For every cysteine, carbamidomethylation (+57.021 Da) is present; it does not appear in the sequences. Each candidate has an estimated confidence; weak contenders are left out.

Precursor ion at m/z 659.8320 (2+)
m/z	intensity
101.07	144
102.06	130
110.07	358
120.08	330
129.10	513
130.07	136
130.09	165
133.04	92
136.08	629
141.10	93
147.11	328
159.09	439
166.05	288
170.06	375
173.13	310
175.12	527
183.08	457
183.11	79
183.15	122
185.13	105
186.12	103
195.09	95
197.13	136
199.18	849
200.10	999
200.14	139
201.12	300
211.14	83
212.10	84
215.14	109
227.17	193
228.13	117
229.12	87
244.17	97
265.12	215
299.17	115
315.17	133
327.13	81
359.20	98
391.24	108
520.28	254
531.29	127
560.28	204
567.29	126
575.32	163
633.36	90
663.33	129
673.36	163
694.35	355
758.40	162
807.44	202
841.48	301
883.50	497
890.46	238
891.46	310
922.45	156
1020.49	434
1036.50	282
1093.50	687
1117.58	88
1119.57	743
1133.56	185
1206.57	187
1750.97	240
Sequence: AQVEEELEMLK, probability 0.99
Formula: C56H95N13O21S
Calculated monoisotopic mass: 1317.6486 Da
Bonds covered: 7 of 10
Stretches of unproven order: A1-Q2, M9-L10
Annotation: 147.11 y1, 391.24 y3, 520.28 y4, 633.36 y5, 891.46 y7, 1020.49 y8, 1119.57 y9, 560.28 y9^2+, 200.10 b2, 299.17 b3, 129.10 y1-H2O, 130.09 y1-NH3, 183.08 b2-NH3, 101.07 immonium Q, 102.06 immonium E

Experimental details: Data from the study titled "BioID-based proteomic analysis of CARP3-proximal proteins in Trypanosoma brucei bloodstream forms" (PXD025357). In terms of species, the sample is from Trypanosoma brucei. Sample details: material: cells; time: bloodstream form. The peptides result from digestion with trypsin. Instrument used: Q Exactive. The software merged each recognised isotope cluster into one peak at charge 1.